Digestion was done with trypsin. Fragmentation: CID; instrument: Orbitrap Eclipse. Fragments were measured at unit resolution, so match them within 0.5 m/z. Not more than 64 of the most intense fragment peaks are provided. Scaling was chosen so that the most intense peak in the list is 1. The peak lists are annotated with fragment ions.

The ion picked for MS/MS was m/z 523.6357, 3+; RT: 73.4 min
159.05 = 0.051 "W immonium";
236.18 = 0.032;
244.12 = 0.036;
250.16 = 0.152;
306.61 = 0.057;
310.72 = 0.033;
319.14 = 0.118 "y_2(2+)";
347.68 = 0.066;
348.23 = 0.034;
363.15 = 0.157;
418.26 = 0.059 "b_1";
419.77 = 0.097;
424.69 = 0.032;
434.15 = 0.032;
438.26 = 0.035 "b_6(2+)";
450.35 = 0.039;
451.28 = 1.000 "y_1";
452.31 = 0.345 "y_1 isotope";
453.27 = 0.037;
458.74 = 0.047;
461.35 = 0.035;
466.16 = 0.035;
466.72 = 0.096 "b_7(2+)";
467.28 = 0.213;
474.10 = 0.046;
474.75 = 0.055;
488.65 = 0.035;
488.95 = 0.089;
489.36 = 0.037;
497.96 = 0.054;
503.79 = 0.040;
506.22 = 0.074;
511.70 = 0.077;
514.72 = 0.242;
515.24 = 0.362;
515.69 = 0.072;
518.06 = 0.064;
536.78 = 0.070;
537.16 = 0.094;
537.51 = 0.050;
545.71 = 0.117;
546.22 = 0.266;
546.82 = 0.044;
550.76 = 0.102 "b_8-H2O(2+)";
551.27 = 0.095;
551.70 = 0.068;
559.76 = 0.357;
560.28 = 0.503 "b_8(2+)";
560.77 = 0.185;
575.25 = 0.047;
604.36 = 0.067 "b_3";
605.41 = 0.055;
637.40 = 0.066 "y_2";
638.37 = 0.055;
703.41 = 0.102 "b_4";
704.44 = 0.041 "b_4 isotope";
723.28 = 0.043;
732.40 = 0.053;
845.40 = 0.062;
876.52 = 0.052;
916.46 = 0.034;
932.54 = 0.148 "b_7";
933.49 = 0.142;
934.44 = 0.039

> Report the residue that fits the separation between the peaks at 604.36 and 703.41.
With a residue mass of 99.07, valine (V) matches the gap of 99.05.

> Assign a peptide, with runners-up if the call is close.
(tmtpro)-LGEVGDGWK(tmtpro)
Reliability: 99%